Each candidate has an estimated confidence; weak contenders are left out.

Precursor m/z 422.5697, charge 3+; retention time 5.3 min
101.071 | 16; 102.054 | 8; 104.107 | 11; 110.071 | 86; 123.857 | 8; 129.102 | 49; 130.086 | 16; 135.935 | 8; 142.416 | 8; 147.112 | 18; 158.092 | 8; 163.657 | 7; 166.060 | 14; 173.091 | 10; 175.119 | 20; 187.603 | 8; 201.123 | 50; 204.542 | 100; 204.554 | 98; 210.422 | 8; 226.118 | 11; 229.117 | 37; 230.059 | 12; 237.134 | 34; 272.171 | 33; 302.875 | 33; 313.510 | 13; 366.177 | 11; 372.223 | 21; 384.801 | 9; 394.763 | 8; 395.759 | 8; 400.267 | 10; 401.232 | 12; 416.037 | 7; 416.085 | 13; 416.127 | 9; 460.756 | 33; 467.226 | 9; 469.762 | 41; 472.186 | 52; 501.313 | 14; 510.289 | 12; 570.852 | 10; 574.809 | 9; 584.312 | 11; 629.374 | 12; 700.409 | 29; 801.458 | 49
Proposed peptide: VEVHTAQTKPR
Confidence: firm
Chemical formula: C54H92N18O17 | Calculated monoisotopic mass: 1264.6888 Da | Error: -1.2 ppm | Matched intensity: 50% | Backbone bonds with an ion: 9 of 10 | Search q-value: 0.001
Peaks accounted for:
Imm-Q 101.071
Imm-E 102.054
Imm-H 110.071
y1-NH3+ 158.092
internal TA 173.091
y1+ 175.119
a2+ 201.123
b2+ 229.117
internal VH 237.134
y2+ 272.171
y8+++ 313.510
internal EVH 366.177
y3+ 400.267
y7++ 401.232
y8-H2O++ 460.756
internal EVHT 467.226
y8++ 469.762
y4+ 501.313
y9-H2O++ 510.289
y10-H2O++ 574.809
y5+ 629.374
y6+ 700.409
y7+ 801.458

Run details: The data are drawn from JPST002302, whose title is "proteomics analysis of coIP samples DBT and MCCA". This one is from Mus musculus. The digestion used trypsin. Spectra were acquired by HCD fragmentation; the instrument was Q Exactive.